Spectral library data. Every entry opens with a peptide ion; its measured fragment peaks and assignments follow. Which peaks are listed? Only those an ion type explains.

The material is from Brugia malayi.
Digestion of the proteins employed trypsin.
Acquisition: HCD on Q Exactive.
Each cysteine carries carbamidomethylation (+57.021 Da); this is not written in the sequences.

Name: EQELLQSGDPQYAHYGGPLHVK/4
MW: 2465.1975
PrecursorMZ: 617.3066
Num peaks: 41
101.071 28 Imm-Q
102.055 17 a1
110.071 100 Imm-H
129.102 19 y1-H2O
130.086 13 y1-NH3
136.075 29 Imm-Y
145.060 9 internal-SG
147.112 21 y1
198.123 6 internal-PQ-CO
199.180 19 internal-LL-CO
209.102 6 internal-AH
209.139 12 internal-HV-CO
212.102 15 internal-GGP
214.154 22 internal-LQ-CO
215.138 14 internal-EL-CO
225.123 6 internal-EL-H2O
226.117 34 internal-PQ
227.174 10 internal-LL
237.133 10 internal-HV
240.097 69 b2-H2O
241.081 16 b2-NH3
242.149 13 internal-LQ
243.133 13 internal-EL
246.180 7 y2
258.107 16 b2
260.085 8 internal-SGD
341.144 8 internal-DPQ
369.139 41 b3-H2O
371.191 7 internal-QEL
383.239 8 y3
387.149 16 b3
389.180 8 internal-PQY
482.222 16 b4-H2O
489.587 18 y13+++
500.233 15 b4
613.317 10 b5
707.416 11 y7
733.877 40 y13++
819.900 7 y15++
863.416 17 y16++
870.478 9 y8
Estimated confidence: near certain, 99%

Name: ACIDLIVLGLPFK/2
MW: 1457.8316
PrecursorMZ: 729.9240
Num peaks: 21
120.081 100 Imm-F
129.102 56 y1-H2O
130.086 29 y1-NH3
147.112 38 y1
204.080 15 a2
232.074 59 b2
270.181 10 internal-VLG
294.180 28 y2
342.201 21 internal-IDL
389.148 13 internal-CID
391.233 75 y3
504.316 15 y4
561.339 23 y5
573.267 11 b5
674.422 26 y6
773.490 36 y7
785.419 12 b7
886.575 34 y8
999.659 11 y9
1114.681 22 y10
1227.764 25 y11
Estimated confidence: near certain, 99%

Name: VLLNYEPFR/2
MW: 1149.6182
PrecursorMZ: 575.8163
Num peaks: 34
102.055 4 Imm-E
112.087 4 Imm-R-NH3
120.081 45 Imm-F
136.075 24 Imm-Y
158.092 11 y1-NH3
175.119 29 y1
185.164 100 a2
199.180 14 internal-LL-CO
213.159 54 b2
217.133 18 internal-PF-CO
227.175 6 internal-LL
228.134 21 internal-LN
245.128 11 internal-PF
250.118 10 internal-NY-CO
265.117 3 internal-YE-CO
278.113 6 internal-NY
293.112 4 internal-YE
305.160 14 y2-NH3
322.187 3 y2
326.243 3 b3
341.217 3 internal-LLN
391.195 3 internal-LNY
402.212 28 y3-NH3
407.155 3 internal-NYE
419.239 57 y3
469.738 3 y7++
530.271 4 y4-H2O
548.281 17 y4
711.344 34 y5
808.361 8 y6-NH3
825.387 53 y6
921.445 4 y7-NH3
938.471 65 y7
1051.555 7 y8
Estimated confidence: near certain, 99%